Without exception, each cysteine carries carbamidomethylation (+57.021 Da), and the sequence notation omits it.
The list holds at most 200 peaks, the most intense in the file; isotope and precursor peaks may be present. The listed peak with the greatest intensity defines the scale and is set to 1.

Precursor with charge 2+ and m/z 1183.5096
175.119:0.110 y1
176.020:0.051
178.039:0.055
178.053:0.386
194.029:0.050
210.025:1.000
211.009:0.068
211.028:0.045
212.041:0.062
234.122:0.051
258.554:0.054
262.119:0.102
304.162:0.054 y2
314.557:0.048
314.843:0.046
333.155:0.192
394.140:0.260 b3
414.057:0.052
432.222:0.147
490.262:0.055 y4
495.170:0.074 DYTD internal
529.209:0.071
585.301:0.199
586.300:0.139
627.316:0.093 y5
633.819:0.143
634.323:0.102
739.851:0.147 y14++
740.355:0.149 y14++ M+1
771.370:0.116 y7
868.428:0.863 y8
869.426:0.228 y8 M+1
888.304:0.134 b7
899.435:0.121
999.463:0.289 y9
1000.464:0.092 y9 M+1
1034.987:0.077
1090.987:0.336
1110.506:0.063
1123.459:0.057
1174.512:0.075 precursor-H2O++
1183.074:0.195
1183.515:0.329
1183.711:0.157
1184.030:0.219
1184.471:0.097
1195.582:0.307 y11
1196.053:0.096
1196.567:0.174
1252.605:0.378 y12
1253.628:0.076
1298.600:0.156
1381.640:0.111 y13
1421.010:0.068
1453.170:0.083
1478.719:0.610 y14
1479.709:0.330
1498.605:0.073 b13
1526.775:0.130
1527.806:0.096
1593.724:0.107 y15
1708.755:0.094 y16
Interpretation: MFDYTDDPEGPVMPGSHSVER
Reliability: very high, 99%
Also possible: none
Elemental formula: C101H148N26O36S2 | Error: +2.3 ppm | Explained intensity: 43% | Bonds covered: 14 of 20 | Order not fixed by the main ion series: M1-D3, Y4-T5, P11-V12, G15-S16, S18-V19

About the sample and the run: Species in the dataset: Homo sapiens and Mus musculus. Proteolysis was carried out with trypsin. Which instrument? Q Exactive.